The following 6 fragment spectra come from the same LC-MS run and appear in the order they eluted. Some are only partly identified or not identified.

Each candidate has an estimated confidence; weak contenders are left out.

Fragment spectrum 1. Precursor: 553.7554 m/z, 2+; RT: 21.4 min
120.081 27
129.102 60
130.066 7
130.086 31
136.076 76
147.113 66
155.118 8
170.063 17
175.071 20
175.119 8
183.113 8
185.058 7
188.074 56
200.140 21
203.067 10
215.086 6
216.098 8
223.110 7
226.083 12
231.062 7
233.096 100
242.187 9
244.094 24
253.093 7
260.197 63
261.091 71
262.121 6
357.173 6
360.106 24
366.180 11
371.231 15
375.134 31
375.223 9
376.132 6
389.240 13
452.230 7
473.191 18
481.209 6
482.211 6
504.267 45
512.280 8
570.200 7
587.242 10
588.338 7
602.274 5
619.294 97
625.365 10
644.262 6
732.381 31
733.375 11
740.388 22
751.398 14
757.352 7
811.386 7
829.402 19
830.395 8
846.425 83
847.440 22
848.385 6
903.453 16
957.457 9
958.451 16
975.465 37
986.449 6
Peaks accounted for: y1 147.113; y2 260.197; y3 389.240; y4 504.267; y5 619.294; y6 732.381; y7 846.425; b2 261.091; b3 375.134; y1-H2O 129.102; y1-NH3 130.086; y2-H2O 242.187; y3-H2O 371.231; y7-NH3 829.402; a2 233.096; int(DD-CO) 203.067; int(DD) 231.062; int(DDE) 360.106; int(IDDE) 473.191
Likeliest peptide: (ac)-M(ox)ANIDDEIK (0.40) / (ac)-M(ox)ANIDDIEK (0.35)

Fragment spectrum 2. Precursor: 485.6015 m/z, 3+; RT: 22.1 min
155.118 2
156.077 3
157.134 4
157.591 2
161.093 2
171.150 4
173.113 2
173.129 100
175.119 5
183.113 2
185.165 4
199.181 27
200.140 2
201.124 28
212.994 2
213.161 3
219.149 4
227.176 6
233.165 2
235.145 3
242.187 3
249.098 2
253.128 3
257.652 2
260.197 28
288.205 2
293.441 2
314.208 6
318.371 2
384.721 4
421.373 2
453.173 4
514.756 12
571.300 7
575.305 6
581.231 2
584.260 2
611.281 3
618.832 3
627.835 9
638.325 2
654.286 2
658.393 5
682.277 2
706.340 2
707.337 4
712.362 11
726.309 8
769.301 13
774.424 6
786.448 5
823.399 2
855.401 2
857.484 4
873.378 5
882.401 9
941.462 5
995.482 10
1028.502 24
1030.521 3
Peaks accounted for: none made
Likeliest peptide: no peptide assigned

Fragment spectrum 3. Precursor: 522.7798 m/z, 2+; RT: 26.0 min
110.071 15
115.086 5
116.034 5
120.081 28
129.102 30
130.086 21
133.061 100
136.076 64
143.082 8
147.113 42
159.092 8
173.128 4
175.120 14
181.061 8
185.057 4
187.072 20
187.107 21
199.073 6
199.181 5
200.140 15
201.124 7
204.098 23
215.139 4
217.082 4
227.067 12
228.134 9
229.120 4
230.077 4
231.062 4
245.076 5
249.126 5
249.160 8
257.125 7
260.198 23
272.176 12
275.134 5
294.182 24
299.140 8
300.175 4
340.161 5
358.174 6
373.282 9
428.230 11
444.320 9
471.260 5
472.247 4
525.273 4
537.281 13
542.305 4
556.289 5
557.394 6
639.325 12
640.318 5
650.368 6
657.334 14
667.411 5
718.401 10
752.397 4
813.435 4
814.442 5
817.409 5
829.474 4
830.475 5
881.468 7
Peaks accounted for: none made
Likeliest peptide: unknown

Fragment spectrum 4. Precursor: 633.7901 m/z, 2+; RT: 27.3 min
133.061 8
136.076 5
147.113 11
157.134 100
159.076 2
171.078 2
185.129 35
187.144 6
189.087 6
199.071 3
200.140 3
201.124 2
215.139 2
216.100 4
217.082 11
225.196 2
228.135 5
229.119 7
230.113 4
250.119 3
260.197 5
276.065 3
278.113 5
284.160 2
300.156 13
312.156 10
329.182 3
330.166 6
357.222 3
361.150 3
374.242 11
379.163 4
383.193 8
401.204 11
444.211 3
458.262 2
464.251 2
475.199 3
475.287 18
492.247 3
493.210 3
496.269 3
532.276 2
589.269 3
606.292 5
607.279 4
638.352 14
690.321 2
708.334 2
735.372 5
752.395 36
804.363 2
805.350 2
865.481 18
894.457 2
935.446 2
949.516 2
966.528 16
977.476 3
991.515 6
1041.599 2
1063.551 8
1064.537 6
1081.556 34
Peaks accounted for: none made
Likeliest peptide: unknown

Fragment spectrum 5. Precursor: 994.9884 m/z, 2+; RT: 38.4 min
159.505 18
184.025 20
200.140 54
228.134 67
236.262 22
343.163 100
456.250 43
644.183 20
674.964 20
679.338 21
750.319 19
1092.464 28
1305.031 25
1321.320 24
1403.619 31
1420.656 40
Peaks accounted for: y6 750.319; y9 1092.464; y12 1420.656; b2 228.134; b3 343.163; b4 456.250; y12-NH3 1403.619; a2 200.140
Likeliest peptide: NIDIINTIENVEDNNMK (0.90)
Molecular formula: C82H137N23O32S; Calculated monoisotopic mass: 1987.9521 Da; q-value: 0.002

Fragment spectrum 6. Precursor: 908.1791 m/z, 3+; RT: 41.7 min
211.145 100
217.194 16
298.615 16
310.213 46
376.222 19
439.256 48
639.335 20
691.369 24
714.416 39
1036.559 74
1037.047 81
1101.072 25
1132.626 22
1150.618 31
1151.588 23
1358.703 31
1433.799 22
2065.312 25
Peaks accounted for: none made
Likeliest peptide: unidentified

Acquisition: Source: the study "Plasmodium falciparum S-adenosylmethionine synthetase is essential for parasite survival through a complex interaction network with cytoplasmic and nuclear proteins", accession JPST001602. Recorded for this sample: organism: Plasmodium falciparum; strain: NF54; extract: streptavidin pull-down of biotinylated proteins; method: nanoLC-MS/MS Orbitrap Exploris 480 DDA positive mode. The protein sample was treated with trypsin for digestion. MS2 fragmentation method: HCD.